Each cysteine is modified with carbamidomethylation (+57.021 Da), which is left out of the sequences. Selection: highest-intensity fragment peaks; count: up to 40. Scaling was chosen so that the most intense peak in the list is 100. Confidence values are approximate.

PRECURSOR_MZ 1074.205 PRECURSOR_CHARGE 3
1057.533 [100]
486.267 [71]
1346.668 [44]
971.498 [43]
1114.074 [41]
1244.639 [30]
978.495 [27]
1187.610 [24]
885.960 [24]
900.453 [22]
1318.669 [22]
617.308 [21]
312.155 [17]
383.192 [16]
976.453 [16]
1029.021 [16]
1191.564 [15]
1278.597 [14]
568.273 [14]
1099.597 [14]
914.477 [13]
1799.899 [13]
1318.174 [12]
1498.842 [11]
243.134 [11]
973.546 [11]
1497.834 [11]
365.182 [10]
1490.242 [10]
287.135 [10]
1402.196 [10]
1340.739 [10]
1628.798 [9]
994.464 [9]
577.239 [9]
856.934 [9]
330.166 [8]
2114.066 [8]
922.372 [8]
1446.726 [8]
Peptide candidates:
  ELSAQGFNFIGTGVSGGEEGALKGPSIMPGGQK | 99%
PTMs: none
Molecular formula: C140H222N38O47S
Calculated monoisotopic mass: 3219.5870 Da
Bonds covered: 18 of 32
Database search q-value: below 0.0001
Observed mass: 3219.593 Da
Residues the ladder does not order: E1-L2, A4-Q5, G13-V14, G16-E19, G20-L22, P25-I27, P29-K33
Interpreted peaks: 486.267 is y5, 617.308 is y6, 914.477 is y9, 971.498 is y10, 1099.597 is y11, 1340.739 is y14, 856.934 is y18++, 1799.899 is y19, 900.453 is y19++, 978.495 is y21++, 1029.021 is y22++, 2114.066 is y23, 1057.533 is y23++, 1114.074 is y24++, 1187.610 is y25++, 1244.639 is y26++, 1318.174 is y27++, 1346.668 is y28++, 243.134 is b2, 330.166 is b3, 994.464 is b9, 1402.196 is y29-NH3++, 312.155 is b3-H2O, 383.192 is b4-H2O, 568.273 is b6-H2O, 976.453 is b9-H2O, 287.135 is internal SAQ, 1318.669 is y27++ 13C

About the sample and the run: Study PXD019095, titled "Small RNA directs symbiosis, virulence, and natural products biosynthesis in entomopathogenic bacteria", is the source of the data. The sample material stems from Photorhabdus laumondii. Protease: trypsin. The data come from Q Exactive.